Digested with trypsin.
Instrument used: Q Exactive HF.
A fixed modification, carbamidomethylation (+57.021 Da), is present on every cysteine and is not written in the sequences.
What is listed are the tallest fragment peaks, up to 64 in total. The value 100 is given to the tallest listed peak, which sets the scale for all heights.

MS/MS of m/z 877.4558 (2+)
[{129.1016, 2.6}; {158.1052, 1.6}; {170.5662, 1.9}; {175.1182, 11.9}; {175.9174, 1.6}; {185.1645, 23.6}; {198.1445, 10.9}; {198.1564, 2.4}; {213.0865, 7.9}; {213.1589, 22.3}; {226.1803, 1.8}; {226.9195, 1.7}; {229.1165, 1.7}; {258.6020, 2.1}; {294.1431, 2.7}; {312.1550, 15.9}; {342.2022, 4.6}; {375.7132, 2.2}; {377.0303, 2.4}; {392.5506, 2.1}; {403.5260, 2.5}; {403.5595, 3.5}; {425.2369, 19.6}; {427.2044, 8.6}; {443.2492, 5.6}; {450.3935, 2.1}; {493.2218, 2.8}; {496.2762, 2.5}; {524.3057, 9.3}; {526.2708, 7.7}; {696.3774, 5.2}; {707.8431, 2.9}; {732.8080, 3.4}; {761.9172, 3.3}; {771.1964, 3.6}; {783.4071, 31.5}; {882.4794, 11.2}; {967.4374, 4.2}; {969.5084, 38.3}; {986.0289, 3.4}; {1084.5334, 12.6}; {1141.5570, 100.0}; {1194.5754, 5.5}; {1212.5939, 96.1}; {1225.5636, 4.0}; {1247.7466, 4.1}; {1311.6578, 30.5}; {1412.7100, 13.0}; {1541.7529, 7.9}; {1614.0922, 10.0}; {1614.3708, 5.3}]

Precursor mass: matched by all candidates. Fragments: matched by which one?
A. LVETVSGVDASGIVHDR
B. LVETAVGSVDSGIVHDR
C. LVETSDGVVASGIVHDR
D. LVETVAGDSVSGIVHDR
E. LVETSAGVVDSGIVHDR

Option D: LVETVAGDSVSGIVHDR.

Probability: 99%
Assigned peaks:
y1 175.12
a2 185.16
b2 213.16
int VE 229.12
b3 342.20
b4-H2O 425.24
y3 427.20
b4 443.25
b5-H2O 524.31
y4 526.27
y6 696.38
y7 783.41
y8 882.48
y9 969.51
y10 1084.53
y11 1141.56
y12-H2O 1194.58
y12 1212.59
y13 1311.66
y14 1412.71
y15 1541.75